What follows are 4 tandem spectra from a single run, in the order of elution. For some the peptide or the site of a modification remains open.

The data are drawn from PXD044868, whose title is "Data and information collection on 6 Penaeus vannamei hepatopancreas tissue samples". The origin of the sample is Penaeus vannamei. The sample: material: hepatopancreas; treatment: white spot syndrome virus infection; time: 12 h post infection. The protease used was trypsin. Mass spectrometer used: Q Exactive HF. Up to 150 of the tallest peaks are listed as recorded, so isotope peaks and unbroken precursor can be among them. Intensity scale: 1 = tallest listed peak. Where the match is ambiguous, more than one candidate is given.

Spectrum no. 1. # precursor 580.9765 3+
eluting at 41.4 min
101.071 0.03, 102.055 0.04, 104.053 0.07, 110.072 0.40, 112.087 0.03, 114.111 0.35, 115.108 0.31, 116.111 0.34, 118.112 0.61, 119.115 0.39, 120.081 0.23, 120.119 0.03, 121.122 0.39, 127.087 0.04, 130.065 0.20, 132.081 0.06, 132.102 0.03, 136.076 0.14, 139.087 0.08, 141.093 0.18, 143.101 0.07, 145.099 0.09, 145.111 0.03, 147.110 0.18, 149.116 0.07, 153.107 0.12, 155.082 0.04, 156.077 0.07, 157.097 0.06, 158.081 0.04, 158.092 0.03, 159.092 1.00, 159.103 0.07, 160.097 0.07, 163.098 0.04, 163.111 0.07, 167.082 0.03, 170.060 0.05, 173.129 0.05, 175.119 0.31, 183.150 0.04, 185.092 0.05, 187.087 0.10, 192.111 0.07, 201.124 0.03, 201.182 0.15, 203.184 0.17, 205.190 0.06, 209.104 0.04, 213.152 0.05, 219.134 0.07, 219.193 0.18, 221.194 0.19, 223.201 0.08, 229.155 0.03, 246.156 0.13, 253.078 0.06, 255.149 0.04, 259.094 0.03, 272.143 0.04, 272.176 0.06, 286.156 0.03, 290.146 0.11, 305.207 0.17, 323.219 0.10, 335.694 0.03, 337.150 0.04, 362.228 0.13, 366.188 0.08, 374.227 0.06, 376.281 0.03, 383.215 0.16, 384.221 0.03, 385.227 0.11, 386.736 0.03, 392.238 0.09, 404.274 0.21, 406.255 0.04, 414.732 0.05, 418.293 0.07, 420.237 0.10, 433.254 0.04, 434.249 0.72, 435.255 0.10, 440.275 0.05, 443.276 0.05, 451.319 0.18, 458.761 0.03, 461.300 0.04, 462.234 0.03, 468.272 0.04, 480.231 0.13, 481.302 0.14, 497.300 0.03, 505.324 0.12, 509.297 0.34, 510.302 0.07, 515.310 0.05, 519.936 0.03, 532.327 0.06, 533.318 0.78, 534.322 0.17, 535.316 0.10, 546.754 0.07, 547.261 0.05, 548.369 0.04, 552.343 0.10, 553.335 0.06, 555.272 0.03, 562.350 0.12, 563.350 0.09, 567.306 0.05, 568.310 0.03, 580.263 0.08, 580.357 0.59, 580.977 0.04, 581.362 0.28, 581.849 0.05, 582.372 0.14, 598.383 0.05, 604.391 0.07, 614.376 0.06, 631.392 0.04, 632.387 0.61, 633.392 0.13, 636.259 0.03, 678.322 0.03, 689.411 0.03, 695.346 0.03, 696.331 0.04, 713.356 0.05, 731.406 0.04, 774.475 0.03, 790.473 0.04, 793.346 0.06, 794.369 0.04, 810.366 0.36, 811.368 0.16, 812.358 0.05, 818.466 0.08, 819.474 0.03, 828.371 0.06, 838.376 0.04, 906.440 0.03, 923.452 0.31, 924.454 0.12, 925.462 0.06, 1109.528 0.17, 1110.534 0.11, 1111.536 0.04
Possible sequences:
1) [iTRAQ8plex]-EVVWID[Dehydrated]C[Carbamidomethyl]GIHAR (90%)
Peaks accounted for: 102.06 is immonium E, 110.07 is immonium H, 112.09 is immonium R-NH3, 114.11 is reporter, 115.11 is reporter, 116.11 is reporter, 118.11 is reporter, 119.12 is reporter, 120.12 is reporter, 121.12 is reporter, 158.09 is y1-NH3+, 159.09 is immonium W, 160.10 is immonium W isotope, 175.12 is y1+, 192.11 is y3++, 209.10 is HA internal, 246.16 is y2+, 286.16 is VW internal, 366.19 is y3-NH3+, 383.22 is y3+, 384.22 is y3+ isotope, 406.26 is a1+, 434.25 is b1+, 435.26 is b1+ isotope, 462.23 is y8++, 505.32 is a2+, 515.31 is b2-H2O+, 533.32 is b2+, 534.32 is b2+ isotope, 546.75 is y9-NH3++, 547.26 is y9-NH3++ isotope, 555.27 is y9++, 580.98 is precursor+++, 604.39 is a3+, 614.38 is b3-H2O+, 632.39 is b3+, 633.39 is b3+ isotope, 696.33 is y6-NH3+, 713.36 is y6+, 790.47 is a4+, 793.35 is y7-NH3+, 810.37 is y7+, 811.37 is y7+ isotope, 818.47 is b4+, 819.47 is b4+ isotope, 906.44 is y8-NH3+, 923.45 is y8+, 924.45 is y8+ isotope, 925.46 is y8+ 2nd isotope, 1109.53 is y9+, 1110.53 is y9+ isotope, 1111.54 is y9+ 2nd isotope

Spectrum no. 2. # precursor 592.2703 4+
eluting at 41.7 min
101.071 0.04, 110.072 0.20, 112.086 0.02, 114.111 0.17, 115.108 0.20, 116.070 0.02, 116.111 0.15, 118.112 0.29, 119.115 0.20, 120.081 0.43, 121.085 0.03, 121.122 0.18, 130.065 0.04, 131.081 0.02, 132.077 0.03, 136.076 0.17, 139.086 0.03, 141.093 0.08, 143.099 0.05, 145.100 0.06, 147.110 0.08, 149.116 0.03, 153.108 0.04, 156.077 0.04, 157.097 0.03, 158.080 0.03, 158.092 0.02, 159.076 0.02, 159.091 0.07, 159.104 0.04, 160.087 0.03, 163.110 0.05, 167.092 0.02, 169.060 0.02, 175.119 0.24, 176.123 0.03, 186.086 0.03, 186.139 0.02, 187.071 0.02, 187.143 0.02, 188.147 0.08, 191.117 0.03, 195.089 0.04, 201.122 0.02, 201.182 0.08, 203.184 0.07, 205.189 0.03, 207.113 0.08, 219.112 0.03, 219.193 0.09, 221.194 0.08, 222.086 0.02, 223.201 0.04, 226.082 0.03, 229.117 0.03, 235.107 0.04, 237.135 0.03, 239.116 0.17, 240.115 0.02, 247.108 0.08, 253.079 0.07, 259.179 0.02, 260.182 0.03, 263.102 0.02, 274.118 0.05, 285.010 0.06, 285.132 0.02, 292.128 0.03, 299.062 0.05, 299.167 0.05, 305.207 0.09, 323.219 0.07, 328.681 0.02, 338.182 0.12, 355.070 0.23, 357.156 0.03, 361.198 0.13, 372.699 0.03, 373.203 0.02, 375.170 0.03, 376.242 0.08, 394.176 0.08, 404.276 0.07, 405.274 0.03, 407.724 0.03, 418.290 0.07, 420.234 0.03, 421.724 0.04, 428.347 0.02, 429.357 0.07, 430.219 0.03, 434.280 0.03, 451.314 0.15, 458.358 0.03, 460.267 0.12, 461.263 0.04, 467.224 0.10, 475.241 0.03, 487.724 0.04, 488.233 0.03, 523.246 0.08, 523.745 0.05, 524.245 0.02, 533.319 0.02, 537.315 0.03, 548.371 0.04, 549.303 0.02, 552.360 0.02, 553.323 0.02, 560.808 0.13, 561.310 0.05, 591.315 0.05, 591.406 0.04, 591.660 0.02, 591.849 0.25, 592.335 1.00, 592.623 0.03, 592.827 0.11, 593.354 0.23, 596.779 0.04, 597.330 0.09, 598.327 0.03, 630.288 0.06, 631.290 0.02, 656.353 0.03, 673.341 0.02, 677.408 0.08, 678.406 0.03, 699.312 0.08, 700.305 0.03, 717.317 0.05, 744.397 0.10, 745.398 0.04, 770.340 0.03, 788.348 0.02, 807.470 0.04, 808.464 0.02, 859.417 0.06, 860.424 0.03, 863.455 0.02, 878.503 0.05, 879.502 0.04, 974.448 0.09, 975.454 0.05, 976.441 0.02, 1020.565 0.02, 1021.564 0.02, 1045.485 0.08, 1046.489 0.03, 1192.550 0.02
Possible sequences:
1) THVEYSANQGSFADDFHVWR (99%)
Peaks accounted for: 101.07 is immonium Q, 110.07 is immonium H, 112.09 is immonium R-NH3, 114.11 is reporter, 115.11 is reporter, 116.11 is reporter, 118.11 is reporter, 119.12 is reporter, 121.12 is reporter, 136.08 is immonium Y, 158.09 is y1-NH3+, 159.09 is immonium W, 175.12 is y1+, 176.12 is y1+ isotope, 239.12 is b2+, 274.12 is GSF-H2O internal, 292.13 is GSF internal, 299.17 is y4++, 338.18 is b3+, 361.20 is y2+, 372.70 is y5++, 373.20 is y5++ isotope, 430.22 is y6++, 460.27 is y3+, 467.22 is b4+, 487.72 is y7++, 523.25 is y8++, 523.75 is y8++ isotope, 524.25 is y8++ 2nd isotope, 596.78 is y9++, 597.33 is y4+, 630.29 is b5+, 631.29 is b5+ isotope, 699.31 is b6-H2O+, 717.32 is b6+, 744.40 is y5+, 745.40 is y5+ isotope, 770.34 is b7-H2O+, 788.35 is b7+, 859.42 is y6+, 860.42 is y6+ isotope, 974.45 is y7+, 975.45 is y7+ isotope, 1045.49 is y8+, 1046.49 is y8+ isotope, 1192.55 is y9+

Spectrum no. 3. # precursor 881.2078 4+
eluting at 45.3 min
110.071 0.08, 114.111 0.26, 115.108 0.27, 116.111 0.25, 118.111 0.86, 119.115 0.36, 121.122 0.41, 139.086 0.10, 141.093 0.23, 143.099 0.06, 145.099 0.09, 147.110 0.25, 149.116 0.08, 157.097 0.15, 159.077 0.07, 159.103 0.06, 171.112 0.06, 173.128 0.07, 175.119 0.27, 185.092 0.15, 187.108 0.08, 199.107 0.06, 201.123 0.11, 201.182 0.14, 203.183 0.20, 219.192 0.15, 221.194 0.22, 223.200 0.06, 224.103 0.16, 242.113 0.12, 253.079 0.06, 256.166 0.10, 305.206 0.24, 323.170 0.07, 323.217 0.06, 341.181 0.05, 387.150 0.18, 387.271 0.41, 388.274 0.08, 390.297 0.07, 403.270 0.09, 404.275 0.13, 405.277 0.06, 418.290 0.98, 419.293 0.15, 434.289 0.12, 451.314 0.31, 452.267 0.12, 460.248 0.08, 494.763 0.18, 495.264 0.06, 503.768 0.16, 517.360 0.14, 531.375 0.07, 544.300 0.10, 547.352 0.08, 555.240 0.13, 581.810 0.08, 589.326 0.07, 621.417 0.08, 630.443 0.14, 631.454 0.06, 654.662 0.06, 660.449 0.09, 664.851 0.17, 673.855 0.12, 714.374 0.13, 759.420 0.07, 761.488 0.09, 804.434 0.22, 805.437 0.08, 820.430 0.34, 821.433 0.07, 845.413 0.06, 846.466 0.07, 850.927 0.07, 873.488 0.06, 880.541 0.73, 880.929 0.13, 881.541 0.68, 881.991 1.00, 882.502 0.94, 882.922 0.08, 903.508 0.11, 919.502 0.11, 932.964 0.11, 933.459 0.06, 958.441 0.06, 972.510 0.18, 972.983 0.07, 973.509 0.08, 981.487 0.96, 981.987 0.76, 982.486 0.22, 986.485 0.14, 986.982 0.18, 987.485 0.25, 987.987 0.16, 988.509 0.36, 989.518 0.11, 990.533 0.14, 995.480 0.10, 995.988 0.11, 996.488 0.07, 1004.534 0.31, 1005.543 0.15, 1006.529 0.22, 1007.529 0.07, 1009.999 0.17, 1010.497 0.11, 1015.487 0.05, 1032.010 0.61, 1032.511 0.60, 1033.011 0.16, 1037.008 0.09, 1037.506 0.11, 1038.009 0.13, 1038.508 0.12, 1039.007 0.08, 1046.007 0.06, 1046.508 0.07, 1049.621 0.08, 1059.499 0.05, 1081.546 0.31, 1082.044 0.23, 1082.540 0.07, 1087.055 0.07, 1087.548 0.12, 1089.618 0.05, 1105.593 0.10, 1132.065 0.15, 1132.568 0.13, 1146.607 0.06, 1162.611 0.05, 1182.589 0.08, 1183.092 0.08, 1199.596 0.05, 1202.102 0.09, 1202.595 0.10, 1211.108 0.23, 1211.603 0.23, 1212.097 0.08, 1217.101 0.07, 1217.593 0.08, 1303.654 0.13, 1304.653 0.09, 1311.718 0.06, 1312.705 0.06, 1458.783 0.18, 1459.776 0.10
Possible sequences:
1) [iTRAQ8plex]-LP[Oxidation]SSDVSVGTTVTPTGWGRPSDSASGISDVLR (25%)
2) [iTRAQ8plex]-LPSSDVSVGTTVTP[Oxidation]TGWGRPSDSASGISDVLR (5%)
The fragments leave the site open.
Peaks accounted for (best match): 114.11 is reporter, 115.11 is reporter, 116.11 is reporter, 118.11 is reporter, 119.12 is reporter, 121.12 is reporter, 175.12 is y1+, 387.15 is PSDS internal, 387.27 is y3+, 388.27 is y3+ isotope, 390.30 is a1+, 418.29 is b1+, 419.29 is b1+ isotope, 589.33 is y5+, 759.42 is y7+, 820.43 is b5+, 821.43 is b5+ isotope, 846.47 is y8+, 919.50 is b6+, 988.51 is b7-H2O+, 989.52 is b7-H2O+ isotope, 1004.53 is y10+, 1005.54 is y10+ isotope, 1006.53 is b7+, 1007.53 is b7+ isotope, 1105.59 is b8+, 1162.61 is b9+, 1202.10 is b21++, 1202.60 is b21++ isotope, 1303.65 is y13+, 1304.65 is y13+ isotope

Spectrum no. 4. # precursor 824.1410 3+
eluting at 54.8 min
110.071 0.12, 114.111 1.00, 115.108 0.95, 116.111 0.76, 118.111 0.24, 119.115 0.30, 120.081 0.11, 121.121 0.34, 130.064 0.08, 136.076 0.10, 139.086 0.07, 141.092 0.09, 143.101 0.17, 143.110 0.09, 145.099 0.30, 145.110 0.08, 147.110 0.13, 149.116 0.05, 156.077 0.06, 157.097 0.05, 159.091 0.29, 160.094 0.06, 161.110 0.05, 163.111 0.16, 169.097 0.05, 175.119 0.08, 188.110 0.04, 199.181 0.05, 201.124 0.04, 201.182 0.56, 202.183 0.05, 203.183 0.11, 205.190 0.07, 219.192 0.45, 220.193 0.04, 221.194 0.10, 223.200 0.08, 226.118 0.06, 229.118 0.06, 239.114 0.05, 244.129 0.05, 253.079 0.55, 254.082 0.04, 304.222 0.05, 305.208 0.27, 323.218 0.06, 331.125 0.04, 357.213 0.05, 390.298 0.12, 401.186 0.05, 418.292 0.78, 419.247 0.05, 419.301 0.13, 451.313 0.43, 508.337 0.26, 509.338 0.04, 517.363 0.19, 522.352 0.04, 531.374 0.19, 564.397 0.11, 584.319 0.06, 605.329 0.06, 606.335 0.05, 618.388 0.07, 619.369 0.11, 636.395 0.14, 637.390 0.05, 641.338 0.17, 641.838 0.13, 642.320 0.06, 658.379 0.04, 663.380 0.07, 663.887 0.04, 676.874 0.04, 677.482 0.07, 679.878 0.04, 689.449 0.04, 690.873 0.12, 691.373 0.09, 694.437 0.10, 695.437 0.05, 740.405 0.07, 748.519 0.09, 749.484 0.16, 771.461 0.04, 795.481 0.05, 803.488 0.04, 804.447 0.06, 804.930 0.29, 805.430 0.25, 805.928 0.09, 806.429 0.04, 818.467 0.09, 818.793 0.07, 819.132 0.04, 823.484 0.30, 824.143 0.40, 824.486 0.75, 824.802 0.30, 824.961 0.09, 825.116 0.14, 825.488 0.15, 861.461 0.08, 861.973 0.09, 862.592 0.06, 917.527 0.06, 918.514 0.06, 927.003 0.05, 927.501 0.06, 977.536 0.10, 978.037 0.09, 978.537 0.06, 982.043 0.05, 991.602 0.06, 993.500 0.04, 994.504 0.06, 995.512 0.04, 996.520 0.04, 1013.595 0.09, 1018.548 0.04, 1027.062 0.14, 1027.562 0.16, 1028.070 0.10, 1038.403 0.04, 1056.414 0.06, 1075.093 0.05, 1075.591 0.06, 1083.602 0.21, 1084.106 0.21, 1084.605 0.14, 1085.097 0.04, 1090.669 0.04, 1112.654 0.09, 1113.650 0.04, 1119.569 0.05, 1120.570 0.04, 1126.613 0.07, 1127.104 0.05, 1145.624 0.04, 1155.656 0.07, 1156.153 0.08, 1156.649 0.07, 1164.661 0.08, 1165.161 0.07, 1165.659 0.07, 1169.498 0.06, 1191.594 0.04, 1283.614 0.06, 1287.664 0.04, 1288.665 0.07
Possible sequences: no confident match